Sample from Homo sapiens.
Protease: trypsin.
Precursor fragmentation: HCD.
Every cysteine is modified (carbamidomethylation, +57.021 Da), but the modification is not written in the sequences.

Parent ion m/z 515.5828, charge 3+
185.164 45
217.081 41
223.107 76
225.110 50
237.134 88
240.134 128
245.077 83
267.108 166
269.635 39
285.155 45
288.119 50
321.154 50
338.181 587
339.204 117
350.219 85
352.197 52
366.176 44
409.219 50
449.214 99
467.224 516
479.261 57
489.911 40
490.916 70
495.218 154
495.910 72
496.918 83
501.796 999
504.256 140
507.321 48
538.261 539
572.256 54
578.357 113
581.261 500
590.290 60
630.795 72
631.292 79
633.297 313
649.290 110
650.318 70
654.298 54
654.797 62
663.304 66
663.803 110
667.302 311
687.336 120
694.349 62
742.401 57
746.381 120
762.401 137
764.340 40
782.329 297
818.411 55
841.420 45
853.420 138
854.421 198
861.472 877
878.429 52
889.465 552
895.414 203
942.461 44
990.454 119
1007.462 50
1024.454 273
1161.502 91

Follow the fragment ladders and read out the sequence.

With a charge of 3+, the precursor at m/z 515.5828 amounts to 1543.727 Da as a neutral molecule.

y ladder, starting at 19.018 for water plus a proton, read from the C-terminus:
y2 338.181: +319.163 = possibly R + Y
y3 467.224: +129.043 = E
y4 538.261: +71.037 = A
y5 667.302: +129.041 = E
y6 782.329: +115.027 = D
y7 895.414: +113.085 = L/I
y8 1024.454: +129.040 = E
y9 1161.502: +137.048 = H
End of the y ladder to MH+: 383.23 = a gap that this step does not resolve

Starting from a proton (1.007), the b series reads from the N-terminus:
b2 285.155: +284.148 = possibly Q + R
b? 650.318: +365.163 = a gap that this step does not resolve
b? 878.429: +228.111 = possibly D + L/I, or E + V, or M + P

From b 285.155, y 1161.502 and the neutral mass: 99.08 = V

The steps fix [gap 284.148]VHELDEAE[gap 319.163], where a mass stands for residues that they leave open. Any L could be I.

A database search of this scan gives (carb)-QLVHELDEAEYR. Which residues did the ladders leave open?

The gap of 284.148 is (carb)-QL, calculated 284.148.
The gap of 319.163 is YR, calculated 319.164.
Peptide mass: 1543.727 Da (calculated).

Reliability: 0.99
Ions assigned:
338.181 y2
467.224 y3
538.261 y4
269.635 y4++
667.302 y5
782.329 y6
895.414 y7
1024.454 y8
1161.502 y9
581.261 y9++
630.795 y10++
687.336 y11++
285.155 b2
650.318 b5
878.429 b7
321.154 y2-NH3
449.214 y3-H2O
225.110 y3-H2O++
649.290 y5-H2O
572.256 y9-H2O++
504.256 b4-NH3
633.297 b5-NH3
746.381 b6-NH3
990.454 b8-NH3
217.081 internal-DE-CO
237.134 internal-VH
245.077 internal-DE
267.108 internal-HE
350.219 internal-LVH
366.176 internal-VHE
479.261 internal-LVHE
495.218 internal-HELD
631.292 y10++ iso1